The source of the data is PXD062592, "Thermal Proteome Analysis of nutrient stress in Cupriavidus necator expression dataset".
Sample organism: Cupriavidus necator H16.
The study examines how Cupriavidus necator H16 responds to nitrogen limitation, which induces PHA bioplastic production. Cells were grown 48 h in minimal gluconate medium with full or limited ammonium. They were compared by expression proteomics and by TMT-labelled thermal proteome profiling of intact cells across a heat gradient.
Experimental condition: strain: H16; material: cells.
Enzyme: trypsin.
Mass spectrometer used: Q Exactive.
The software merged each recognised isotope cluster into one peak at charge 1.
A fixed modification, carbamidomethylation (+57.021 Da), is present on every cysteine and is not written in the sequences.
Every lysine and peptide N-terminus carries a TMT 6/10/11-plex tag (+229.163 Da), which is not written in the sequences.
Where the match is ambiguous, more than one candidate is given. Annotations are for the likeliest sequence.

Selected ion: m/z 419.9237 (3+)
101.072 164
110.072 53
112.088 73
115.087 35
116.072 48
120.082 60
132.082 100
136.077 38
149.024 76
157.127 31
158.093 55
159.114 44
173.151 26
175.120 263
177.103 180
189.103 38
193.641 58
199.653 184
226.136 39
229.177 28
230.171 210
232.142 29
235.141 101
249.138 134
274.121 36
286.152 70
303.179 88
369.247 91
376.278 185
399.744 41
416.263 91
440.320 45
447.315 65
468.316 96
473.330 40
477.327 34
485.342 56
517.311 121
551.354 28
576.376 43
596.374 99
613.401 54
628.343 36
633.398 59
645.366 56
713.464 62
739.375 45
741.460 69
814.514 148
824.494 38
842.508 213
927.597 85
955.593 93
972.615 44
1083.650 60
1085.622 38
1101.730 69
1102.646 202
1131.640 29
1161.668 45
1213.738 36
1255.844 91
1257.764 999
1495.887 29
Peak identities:
175.120: y1+
303.179: y2+
416.263: y3+
517.311: y4+
645.366: y5+
193.641: b1++
485.342: b2+
613.401: b3+
741.460: b4+
842.508: b5+
955.593: b6+
1083.650: b7+
158.093: y1-NH3+
286.152: y2-NH3+
628.343: y5-NH3+
468.316: b2-NH3+
596.374: b3-NH3+
824.494: b5-H2O+
713.464: a4+
814.514: a5+
927.597: a6+
1257.764: prec+
101.072: Imm-Q
112.088: Imm-R-NH3
230.171: tag ion
Call: RVQQTLQR [confident, 99%]
Modifications: only the fixed ones
Monoisotopic mass: 1256.7516 Da
Mass error: -1.9 ppm
Bond coverage: 7 of 7
From protein: ATP synthase subunit beta (atpD, Q0K5M7)
Organism: Cupriavidus necator
Measured neutral mass: 1256.749 Da
Order not shown by the fragments: none